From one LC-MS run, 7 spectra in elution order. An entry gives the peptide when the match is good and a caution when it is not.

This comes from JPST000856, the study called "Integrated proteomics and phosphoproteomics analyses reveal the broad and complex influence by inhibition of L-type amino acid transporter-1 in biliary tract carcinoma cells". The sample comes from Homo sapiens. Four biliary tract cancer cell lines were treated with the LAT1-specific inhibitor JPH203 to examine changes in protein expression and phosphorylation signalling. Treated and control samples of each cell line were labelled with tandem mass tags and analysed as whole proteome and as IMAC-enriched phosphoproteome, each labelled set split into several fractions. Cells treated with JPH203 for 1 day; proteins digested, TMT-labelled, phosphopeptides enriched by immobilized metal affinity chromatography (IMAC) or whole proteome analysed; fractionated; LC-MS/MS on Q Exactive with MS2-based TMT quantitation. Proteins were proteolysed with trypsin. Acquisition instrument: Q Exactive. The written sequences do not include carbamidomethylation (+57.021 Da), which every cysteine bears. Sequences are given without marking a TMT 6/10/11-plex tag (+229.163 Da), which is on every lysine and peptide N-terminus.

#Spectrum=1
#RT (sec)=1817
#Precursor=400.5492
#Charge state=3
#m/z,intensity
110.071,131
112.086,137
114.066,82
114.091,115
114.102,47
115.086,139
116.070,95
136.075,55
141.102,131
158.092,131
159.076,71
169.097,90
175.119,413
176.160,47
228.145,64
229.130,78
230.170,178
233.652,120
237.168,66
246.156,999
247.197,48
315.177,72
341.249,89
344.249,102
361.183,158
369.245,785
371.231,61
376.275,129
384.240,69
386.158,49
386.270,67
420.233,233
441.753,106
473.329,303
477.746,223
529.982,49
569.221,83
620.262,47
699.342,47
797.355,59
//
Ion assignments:
| m/z | ion |
|---|---|
| 112.086 | imm. R-NH3 |
| 158.092 | y1-NH3 |
| 175.119 | y1 |
| 228.145 | y2-H2O |
| 229.130 | y2-NH3 |
| 230.170 | tag ion |
| 233.652 | b2-NH3^2+ |
| 246.156 | y2 |
| 361.183 | y3 |
| 386.270 | b1 |
| 420.233 | b6^2+ |
| 477.746 | b7^2+ |
| 569.221 | int PPSGDN[+0.9840] |
| 620.262 | y6 |
Top candidate: RPPSGDN[+0.9840]AR
Confidence in the match: 99%
Elemental formula: C46[13C]4H83N16[15N]O17 | Precursor error: +0.0 ppm | Protein: Elongin-A (ELOA, Q14241)

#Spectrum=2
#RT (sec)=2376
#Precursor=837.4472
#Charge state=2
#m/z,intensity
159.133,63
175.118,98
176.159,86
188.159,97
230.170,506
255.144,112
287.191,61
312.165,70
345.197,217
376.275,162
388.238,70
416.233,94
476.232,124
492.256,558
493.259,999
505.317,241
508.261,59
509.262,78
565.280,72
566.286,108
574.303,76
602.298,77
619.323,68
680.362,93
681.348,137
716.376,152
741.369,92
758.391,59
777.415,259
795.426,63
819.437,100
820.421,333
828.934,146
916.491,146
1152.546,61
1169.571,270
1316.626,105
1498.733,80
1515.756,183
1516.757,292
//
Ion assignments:
| m/z | ion |
|---|---|
| 230.170 | tag ion |
| 287.191 | b1 |
| 376.275 | y1 |
| 388.238 | a2 |
| 416.233 | b2 |
| 505.317 | y2 |
| 574.303 | a4 |
| 602.298 | b4 |
| 741.369 | b5-NH3 |
| 758.391 | b5 |
| 819.437 | y5 |
| 828.934 | parent-NH3^2+ |
| 916.491 | y6 |
| 1152.546 | b9-NH3 |
| 1169.571 | b9 |
Top candidate: GEGERPAQN[+0.9840]EK
Confidence in the match: 95%
Elemental formula: C64[13C]8H118N18[15N]2O25 | Precursor error: +0.7 ppm | Protein: Heterogeneous nuclear ribonucleoprotein M (HNRNPM, P52272)

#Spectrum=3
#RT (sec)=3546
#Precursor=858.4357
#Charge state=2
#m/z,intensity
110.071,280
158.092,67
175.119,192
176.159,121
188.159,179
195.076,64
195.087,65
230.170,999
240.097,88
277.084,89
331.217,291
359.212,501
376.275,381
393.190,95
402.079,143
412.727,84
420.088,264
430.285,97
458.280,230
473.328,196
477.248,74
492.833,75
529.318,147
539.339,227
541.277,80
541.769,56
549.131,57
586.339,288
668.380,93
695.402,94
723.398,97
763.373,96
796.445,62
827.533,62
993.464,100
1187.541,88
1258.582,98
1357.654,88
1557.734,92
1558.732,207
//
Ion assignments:
| m/z | ion |
|---|---|
| 110.071 | imm. H |
| 158.092 | y1-NH3 |
| 175.119 | y1 |
| 195.087 | int GH |
| 230.170 | tag ion |
| 331.217 | a1 |
| 359.212 | b1 |
| 393.190 | y3 |
| 412.727 | b6^2+ |
| 430.285 | a2 |
| 458.280 | b2 |
| 477.248 | b7^2+ |
| 529.318 | b3 |
| 541.277 | b8^2+ |
| 586.339 | b4 |
| 695.402 | a5 |
| 723.398 | b5 |
| 763.373 | y6 |
| 993.464 | y8 |
| 1187.541 | y10 |
| 1258.582 | y11 |
| 1357.654 | y12 |
Top candidate: EVAGHTEQLQ[+0.9840]MSR
Confidence in the match: 65%
Alternative assignments: EVAGHTEQ[+0.9840]LQMSR, 30%
Too few site-determining ions to place the modification firmly.
Protein: Keratin, type I cytoskeletal 19 (KRT19, P08727)

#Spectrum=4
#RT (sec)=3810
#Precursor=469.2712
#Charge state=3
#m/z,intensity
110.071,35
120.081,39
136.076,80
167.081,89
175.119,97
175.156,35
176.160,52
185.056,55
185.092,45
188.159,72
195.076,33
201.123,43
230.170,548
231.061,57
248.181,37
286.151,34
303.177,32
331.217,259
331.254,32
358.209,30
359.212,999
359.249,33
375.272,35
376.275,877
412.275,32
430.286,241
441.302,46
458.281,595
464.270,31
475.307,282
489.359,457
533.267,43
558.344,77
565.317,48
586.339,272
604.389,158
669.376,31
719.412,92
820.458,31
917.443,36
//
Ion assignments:
| m/z | ion |
|---|---|
| 230.170 | tag ion |
| 231.061 | int N[+0.9840]D |
| 331.217 | a1 |
| 359.212 | b1 |
| 359.249 | y1-NH3 |
| 376.275 | y1 |
| 430.286 | a2 |
| 458.281 | b2 |
| 489.359 | y2 |
| 558.344 | a3 |
| 586.339 | b3 |
| 604.389 | y3 |
| 669.376 | b4-H2O |
| 719.412 | y4 |
| 820.458 | y5 |
| 917.443 | b6 |
Top candidate: EVQTN[+0.9840]DLK
Confidence in the match: 99%
Elemental formula: C55[13C]8H106N12[15N]2O21 | Precursor error: +3.7 ppm | Protein: Small ribosomal subunit protein eS1 (RPS3A, P61247)

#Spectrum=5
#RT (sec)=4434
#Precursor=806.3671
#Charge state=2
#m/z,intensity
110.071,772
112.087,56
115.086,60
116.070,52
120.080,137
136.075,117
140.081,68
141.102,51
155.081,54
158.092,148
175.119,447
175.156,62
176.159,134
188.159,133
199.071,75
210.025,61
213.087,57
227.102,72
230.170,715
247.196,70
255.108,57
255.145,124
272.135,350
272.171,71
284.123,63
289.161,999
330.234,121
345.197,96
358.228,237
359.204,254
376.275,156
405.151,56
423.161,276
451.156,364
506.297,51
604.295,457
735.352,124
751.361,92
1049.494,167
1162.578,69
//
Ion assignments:
| m/z | ion |
|---|---|
| 112.087 | imm. R-NH3 |
| 120.080 | imm. F |
| 158.092 | y1-NH3 |
| 175.119 | y1 |
| 230.170 | tag ion |
| 272.135 | y2-NH3 |
| 284.123 | int PGE |
| 289.161 | y2 |
| 330.234 | a1 |
| 358.228 | b1 |
| 604.295 | b3 |
| 751.361 | b4 |
Top candidate: QMDFPGESSN[+0.9840]NR
Confidence in the match: 75%
Alternative assignments: another sequence or form, 25%

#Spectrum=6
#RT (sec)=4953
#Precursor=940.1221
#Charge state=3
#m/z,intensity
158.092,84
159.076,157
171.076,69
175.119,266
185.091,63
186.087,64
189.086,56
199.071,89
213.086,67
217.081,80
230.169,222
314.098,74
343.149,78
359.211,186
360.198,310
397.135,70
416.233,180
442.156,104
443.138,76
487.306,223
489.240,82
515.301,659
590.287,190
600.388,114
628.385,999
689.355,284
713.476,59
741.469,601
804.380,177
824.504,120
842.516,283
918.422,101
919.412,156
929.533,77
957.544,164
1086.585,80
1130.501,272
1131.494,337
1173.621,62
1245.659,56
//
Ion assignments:
| m/z | ion |
|---|---|
| 158.092 | y1-NH3 |
| 159.076 | int SA |
| 171.076 | int ST-H2O |
| 175.119 | y1 |
| 185.091 | int PD-CO |
| 186.087 | int GQ |
| 189.086 | int ST |
| 199.071 | int TN[+0.9840]-H2O |
| 213.086 | int PD |
| 217.081 | int TN[+0.9840] |
| 230.169 | tag ion |
| 359.211 | b1 |
| 360.198 | y3 |
| 416.233 | b2 |
| 442.156 | int PDND |
| 487.306 | a3 |
| 489.240 | y4 |
| 515.301 | b3 |
| 590.287 | y5 |
| 600.388 | a4 |
| 628.385 | b4 |
| 689.355 | y6 |
| 713.476 | a5 |
| 741.469 | b5 |
| 804.380 | y7 |
| 824.504 | b6-H2O |
| 842.516 | b6 |
| 918.422 | y8 |
| 957.544 | b7 |
| 1086.585 | b8 |
| 1130.501 | y10 |
| 1173.621 | b9 |
Top candidate: EGVILTN[+0.9840]ESAASTGQPDNDVTEGQR
Confidence in the match: 99%
Elemental formula: C112[13C]4H189N32[15N]O48 | Precursor error: -0.8 ppm | Protein: RNA cytosine C(5)-methyltransferase NSUN2 (NSUN2, Q08J23)

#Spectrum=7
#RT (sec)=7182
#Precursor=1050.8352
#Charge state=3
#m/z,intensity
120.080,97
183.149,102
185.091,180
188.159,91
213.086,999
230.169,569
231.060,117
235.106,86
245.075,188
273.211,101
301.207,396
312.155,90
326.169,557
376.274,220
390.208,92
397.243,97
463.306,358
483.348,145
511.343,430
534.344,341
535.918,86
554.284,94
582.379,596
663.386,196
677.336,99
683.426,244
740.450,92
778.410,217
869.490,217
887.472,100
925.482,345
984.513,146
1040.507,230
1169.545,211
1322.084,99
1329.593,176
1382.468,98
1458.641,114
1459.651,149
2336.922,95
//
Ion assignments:
| m/z | ion |
|---|---|
| 120.080 | imm. F |
| 185.091 | int PD-CO |
| 213.086 | int PD |
| 230.169 | tag ion |
| 231.060 | int DD |
| 245.075 | int ED |
| 273.211 | a1 |
| 301.207 | b1 |
| 312.155 | int VPD |
| 326.169 | int EVP |
| 376.274 | y1 |
| 463.306 | y2 |
| 483.348 | a3 |
| 511.343 | b3 |
| 534.344 | y3 |
| 554.284 | int PDLVE |
| 582.379 | b4 |
| 663.386 | y4 |
| 683.426 | b5 |
| 740.450 | b6 |
| 778.410 | y5 |
| 869.490 | b7 |
| 925.482 | y6 |
| 984.513 | b8 |
| 1040.507 | y7 |
| 1169.545 | y8 |
| 1329.593 | b11 |
| 1458.641 | b12 |
| 1459.651 | b12 13C |
Top candidate: APLATGEDDDDEVPDLVEN[+0.9840]FDEASK
Confidence in the match: 99%
Elemental formula: C129[13C]8H210N28[15N]2O54 | Precursor error: +0.6 ppm | Protein: Transcription factor BTF3 (BTF3, P20290)